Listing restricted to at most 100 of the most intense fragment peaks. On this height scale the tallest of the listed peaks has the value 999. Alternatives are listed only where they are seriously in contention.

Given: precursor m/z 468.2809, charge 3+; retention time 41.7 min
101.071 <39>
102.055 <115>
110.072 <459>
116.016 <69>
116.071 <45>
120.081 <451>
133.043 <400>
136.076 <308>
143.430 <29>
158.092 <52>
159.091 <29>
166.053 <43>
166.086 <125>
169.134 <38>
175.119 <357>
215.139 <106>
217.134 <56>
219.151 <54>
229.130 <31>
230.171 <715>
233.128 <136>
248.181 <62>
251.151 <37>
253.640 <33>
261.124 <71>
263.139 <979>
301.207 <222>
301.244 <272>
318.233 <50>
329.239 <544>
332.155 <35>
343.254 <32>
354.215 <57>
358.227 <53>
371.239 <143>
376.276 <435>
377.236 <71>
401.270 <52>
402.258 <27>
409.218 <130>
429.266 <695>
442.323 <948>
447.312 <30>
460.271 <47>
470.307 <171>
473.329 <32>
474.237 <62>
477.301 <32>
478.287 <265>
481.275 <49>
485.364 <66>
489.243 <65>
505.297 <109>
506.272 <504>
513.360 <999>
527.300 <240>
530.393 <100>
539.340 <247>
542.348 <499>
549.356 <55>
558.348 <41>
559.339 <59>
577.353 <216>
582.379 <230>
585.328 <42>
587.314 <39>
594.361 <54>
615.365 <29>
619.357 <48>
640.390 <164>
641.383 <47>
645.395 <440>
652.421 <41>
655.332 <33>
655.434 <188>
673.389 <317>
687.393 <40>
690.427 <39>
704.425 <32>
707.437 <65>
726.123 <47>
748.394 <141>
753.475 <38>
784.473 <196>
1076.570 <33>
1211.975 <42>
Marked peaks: y1 +R (175.119), y3 +YA (409.218), y4 +P (506.272), y4^2+ (253.640), y5 +L (619.357), y6 +E (748.394), b1 +[+229.1629]-A (301.207), b2 +Q (429.266), b3 +L (542.348), b4 +L (655.434), b5 +E (784.473), y1-NH3 (158.092), y2-NH3 (229.130), y4-NH3 (489.243), a2 (401.270), Q immonium (101.071), E immonium (102.055), Y immonium (136.076), whole tag (230.171)
Candidate: [+229.1629]-AQLLELPYAR, firm, 99%
PTMs: a TMT 6/10/11-plex tag on the N-terminus; Calculated mass: 1401.8183 Da; Mass error: +1.8 ppm; Cleavages seen: 8 of 9; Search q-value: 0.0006; From protein: Serpin B9 (SERPINB9, P50453); Position in protein: 214-223; Taxon: Homo sapiens; Observed mass: 1401.821 Da; Order not shown by the fragments: Y8-A9

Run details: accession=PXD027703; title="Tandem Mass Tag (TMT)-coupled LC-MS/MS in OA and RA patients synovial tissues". The specimen is from Homo sapiens. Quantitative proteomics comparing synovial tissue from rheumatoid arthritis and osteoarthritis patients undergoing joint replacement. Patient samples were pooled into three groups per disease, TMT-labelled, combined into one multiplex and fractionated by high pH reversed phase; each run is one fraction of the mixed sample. Sample details: run type: fraction series; material: synovial tissue; mixed groups: rheumatoid arthritis pools and osteoarthritis pools; extract: high pH reversed-phase peptide fraction. Enzyme: trypsin. Spectra were acquired by HCD fragmentation; the instrument was Q Exactive.